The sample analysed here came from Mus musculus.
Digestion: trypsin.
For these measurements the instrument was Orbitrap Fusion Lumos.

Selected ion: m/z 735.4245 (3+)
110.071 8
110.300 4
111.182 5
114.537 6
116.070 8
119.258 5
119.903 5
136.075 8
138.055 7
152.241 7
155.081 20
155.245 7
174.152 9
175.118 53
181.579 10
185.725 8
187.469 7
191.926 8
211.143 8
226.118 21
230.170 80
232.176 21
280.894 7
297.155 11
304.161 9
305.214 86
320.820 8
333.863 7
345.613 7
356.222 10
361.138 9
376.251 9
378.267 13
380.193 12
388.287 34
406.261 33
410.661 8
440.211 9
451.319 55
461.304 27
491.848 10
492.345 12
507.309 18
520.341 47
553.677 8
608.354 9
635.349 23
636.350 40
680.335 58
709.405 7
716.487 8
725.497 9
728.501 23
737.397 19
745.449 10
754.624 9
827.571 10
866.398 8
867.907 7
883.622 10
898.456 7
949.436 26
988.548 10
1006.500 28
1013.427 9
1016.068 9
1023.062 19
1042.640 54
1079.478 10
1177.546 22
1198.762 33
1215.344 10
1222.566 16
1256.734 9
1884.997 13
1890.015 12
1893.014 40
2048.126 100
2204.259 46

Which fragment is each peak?
451.319 [y1], 883.622 [y2], 491.848 [y3^2], 1198.762 [y5], 406.261 [b1], 507.309 [b2], 636.350 [b3], 737.397 [b4], 1006.500 [b7], 1222.566 [b9], 378.267 [a1], 608.354 [a3], 709.405 [a4], 2204.259 [precursor], 305.214 [whole tag], 492.345 [y3^2+i]

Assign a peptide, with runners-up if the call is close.
#1 [TMTpro]-TTETGPDSEVK[TMTpro]K[TMTpro] | 99%